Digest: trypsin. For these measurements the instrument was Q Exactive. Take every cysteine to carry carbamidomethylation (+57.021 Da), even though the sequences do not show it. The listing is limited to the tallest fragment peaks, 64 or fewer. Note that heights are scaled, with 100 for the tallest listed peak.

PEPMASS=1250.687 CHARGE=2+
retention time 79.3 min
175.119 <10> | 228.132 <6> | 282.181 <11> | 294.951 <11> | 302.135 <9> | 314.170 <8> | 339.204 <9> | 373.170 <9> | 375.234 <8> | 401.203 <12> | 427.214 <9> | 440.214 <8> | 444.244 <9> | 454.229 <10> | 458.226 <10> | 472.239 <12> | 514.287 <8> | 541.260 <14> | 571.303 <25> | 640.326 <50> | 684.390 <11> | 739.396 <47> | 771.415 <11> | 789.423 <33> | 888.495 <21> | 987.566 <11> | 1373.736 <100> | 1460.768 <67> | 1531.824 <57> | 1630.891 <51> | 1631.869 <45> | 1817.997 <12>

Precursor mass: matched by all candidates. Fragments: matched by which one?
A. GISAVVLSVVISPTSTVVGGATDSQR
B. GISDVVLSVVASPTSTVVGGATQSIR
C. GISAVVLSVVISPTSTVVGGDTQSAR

Answer: B

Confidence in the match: firm
Fragment annotation: y14 at 1373.736; y15 at 1460.768; y16 at 1531.824; y17 at 1630.891; y17 M+1 at 1631.869; y8 at 789.423; b6 at 571.303; y9 at 888.495; b5 at 472.239; internal SDVV at 401.203; y10 at 987.566; b8 at 771.415; b7 at 684.390; y1 at 175.119; b5-H2O at 454.229; a5 at 444.244; internal SDV at 302.135; b4 at 373.170; internal DVV at 314.170; y3 at 375.234